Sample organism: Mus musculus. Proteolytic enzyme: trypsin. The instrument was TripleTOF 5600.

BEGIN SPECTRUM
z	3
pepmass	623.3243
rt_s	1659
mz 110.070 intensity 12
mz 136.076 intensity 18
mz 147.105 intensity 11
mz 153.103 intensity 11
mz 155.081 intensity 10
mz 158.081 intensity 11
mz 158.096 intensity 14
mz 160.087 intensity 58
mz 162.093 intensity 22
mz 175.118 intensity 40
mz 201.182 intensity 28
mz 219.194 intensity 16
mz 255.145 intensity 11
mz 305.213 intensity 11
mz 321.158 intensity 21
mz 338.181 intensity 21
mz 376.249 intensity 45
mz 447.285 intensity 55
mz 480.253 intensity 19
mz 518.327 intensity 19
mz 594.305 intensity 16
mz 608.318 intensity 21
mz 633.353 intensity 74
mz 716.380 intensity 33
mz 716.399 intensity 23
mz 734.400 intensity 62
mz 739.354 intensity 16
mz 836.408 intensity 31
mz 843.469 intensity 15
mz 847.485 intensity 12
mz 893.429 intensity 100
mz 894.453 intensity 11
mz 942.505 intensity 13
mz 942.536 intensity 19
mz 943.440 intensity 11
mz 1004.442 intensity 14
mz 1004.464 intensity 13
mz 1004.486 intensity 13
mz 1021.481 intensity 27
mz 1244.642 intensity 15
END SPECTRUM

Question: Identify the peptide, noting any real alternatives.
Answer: [iTRAQ8plex]-AAADTLQGPMQAAYR
ID confidence: secure, 99%

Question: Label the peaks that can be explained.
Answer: y8 = 893.429, b4 = 633.353, b5 = 734.400, b2 = 447.285, b1 = 376.249, y1 = 175.118, b5-H2O = 716.380, y7 = 836.408, y9 = 1021.481, y5 = 608.318, y2-NH3 = 321.158, y2 = 338.181, b3 = 518.327, y4 = 480.253, Imm-Y = 136.076, y6 = 739.354, y9-NH3 = 1004.464, b6 = 847.485, cleaved tag = 305.213, int GP = 155.081

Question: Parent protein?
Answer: Enhancer of mRNA-decapping protein 4 (Edc4, Q3UJB9), residues 1106 to 1120.